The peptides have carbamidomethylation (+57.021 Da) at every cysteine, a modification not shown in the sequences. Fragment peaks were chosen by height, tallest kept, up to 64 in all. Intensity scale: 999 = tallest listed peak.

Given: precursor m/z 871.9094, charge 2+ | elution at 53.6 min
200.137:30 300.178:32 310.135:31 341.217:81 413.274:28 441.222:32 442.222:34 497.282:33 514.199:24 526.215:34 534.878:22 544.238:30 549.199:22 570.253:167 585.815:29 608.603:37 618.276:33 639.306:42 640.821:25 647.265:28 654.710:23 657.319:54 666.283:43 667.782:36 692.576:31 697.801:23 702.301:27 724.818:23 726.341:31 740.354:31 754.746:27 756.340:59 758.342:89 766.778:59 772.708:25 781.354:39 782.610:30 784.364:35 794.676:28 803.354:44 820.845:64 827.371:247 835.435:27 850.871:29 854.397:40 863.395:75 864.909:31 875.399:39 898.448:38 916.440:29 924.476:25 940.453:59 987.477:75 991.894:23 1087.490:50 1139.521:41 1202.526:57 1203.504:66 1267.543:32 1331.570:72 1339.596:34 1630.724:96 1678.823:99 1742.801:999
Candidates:
1) INLAEDM[+15.9949]LAWEHER 0.99
Mods: oxidation on M7 | Protein's organism: Bos taurus | Precursor neutral mass: 1741.804 Da
Identified fragments:
- p, 1742.80
- y6, 827.37
- y4, 570.25
- y12(2+), 758.34
- b3, 341.22
- p-17(2+), 863.40
- b9, 987.48
- y10, 1331.57
- y7, 940.45
- y5, 756.34
- y9, 1202.53
- y8, 1087.49
- b7, 803.35
- y10(2+), 666.28
- b6-17, 639.31
- y3, 441.22
- y12-64(2+), 726.34
- a2, 200.14
- b8, 916.44

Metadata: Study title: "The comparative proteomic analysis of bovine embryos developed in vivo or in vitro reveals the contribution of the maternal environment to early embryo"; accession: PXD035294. The biological source of the sample is Bos taurus. Conditions of this sample: material: pool of 4 embryos; time: 4-6 cell stage. The enzyme used for digestion was trypsin. Spectra were acquired on timsTOF.